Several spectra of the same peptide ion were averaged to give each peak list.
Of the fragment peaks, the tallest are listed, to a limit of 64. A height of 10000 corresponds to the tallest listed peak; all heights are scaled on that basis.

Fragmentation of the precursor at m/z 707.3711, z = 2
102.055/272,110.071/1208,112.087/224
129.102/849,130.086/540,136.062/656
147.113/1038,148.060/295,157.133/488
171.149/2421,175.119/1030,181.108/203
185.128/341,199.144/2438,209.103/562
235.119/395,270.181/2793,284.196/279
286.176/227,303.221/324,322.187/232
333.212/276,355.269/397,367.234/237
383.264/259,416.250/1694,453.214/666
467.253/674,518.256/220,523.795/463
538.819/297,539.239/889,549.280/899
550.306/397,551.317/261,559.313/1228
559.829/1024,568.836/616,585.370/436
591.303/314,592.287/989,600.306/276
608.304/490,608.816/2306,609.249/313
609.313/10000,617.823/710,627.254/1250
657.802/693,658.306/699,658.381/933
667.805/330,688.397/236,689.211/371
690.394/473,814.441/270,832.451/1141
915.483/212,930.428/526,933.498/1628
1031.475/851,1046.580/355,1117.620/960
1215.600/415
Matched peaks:
129.102  y1-H2O
130.086  y1-NH3
147.113  y1
171.149  a2
199.144  b2
270.181  b3
284.196  internal-VAL
286.176  internal-ALT
333.212  y3
355.269  a4
383.264  b4
416.250  y4-H3PO4
467.253  y10-H3PO4(2+)
523.795  y11-H3PO4(2+)
559.313  y12-H3PO4(2+)
608.304  y12(2+)
658.381  precursor-H3PO4(2+)
688.397  y7-H3PO4
832.451  y9-H3PO4
930.428  y9
933.498  y10-H3PO4
1031.475  y10
1046.580  y11-H3PO4
1117.620  y12-H3PO4
1215.600  y12
Assignment: VVALTGSSGKT(ph)SVK
Assignment confidence: 0.70
Next best: VVALTGSS(ph)GKTSVK, probability 0.15; VVALTGSSGKTS(ph)VK, probability 0.10; VVALTGS(ph)SGKTSVK, probability 0.05

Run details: Organism of origin: Escherichia coli. Fragmented by HCD.